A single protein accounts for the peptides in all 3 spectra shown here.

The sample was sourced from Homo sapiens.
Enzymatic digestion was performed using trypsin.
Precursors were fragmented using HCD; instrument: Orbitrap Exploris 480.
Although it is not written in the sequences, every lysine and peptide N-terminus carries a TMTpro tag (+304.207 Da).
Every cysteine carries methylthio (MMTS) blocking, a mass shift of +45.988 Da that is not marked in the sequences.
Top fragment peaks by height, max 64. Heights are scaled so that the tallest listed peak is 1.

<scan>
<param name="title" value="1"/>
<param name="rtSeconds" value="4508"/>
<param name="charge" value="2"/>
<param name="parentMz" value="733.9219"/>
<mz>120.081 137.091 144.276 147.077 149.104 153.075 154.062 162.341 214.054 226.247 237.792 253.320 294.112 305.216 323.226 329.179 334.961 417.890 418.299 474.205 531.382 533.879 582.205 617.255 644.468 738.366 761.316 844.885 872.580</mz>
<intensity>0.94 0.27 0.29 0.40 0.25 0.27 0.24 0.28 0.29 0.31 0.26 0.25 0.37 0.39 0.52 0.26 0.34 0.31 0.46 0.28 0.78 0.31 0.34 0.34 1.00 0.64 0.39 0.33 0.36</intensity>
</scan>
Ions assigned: y1 (147.08) | y2 (294.11) | cleaved tag (305.22) | b1 (418.30) | b2 (531.38) | b3 (644.47) | b5 (872.58)
Best match: LLLLDTVTM(+15.99)Q
Confidence in the match: secure, 99%

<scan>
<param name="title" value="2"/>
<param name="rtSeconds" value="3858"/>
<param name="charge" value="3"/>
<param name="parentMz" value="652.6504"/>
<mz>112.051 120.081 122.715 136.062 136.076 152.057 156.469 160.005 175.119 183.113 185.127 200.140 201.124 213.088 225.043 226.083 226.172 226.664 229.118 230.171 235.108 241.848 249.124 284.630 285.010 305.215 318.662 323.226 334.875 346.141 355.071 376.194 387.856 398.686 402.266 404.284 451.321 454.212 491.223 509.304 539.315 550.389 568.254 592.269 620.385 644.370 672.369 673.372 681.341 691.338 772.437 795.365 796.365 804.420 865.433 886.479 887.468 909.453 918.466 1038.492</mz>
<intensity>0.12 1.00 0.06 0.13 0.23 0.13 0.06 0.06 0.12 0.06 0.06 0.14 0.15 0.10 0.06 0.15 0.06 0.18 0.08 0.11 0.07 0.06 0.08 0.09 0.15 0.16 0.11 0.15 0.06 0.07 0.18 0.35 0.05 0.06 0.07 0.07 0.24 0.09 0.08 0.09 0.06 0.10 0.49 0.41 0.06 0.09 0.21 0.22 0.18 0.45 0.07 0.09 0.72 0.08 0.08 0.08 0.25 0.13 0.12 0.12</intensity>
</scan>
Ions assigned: y1 (175.12) | cleaved tag (305.22) | y3 (376.19) | b1 (454.21) | y4 (491.22) | b2 (568.25) | y5 (592.27) | b3 (681.34) | y6 (691.34) | b4 (796.37) | y7 (804.42) | b5 (909.45) | y8 (918.47) | b6 (1038.49)
Best match: CNLDLENLVTDSNR
Confidence in the match: secure, 99%

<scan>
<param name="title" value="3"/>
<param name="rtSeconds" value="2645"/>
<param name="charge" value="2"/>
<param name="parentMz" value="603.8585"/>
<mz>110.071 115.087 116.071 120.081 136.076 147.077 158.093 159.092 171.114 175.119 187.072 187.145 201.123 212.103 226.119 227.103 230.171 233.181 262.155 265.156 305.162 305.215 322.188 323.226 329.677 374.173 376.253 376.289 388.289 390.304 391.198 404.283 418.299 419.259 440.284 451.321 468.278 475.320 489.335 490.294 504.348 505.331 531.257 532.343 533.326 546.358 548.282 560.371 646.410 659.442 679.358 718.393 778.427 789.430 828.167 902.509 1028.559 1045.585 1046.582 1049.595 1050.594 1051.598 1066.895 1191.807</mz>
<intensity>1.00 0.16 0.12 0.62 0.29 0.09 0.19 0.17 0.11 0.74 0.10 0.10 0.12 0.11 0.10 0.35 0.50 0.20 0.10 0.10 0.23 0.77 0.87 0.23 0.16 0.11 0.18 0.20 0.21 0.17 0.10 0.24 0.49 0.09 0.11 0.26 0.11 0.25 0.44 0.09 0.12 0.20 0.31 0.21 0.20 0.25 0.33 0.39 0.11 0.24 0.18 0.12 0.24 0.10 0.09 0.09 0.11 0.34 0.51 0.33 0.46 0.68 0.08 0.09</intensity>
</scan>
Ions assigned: immonium F (120.08) | y1-NH3 (158.09) | y1 (175.12) | y2-NH3 (305.16) | cleaved tag (305.22) | y2 (322.19) | PEF internal (374.17) | a1 (390.30) | b1 (418.30) | b2 (489.34) | y4-NH3 (531.26) | y4 (548.28) | b3 (560.37) | b4 (659.44) | y6 (718.39) | y7 (789.43)
Best match: LAAVPEFR
Confidence in the match: secure, 99%

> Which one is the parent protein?
Coatomer subunit gamma-1 (COPG1, Q9Y678).

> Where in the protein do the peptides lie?
CNLDLENLVTDSNR (325-338), LAAVPEFR (617-624), LLLLDTVTMQ (846-855).

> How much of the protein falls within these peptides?
The coverage comes to 32 of 874 residues, or 4%.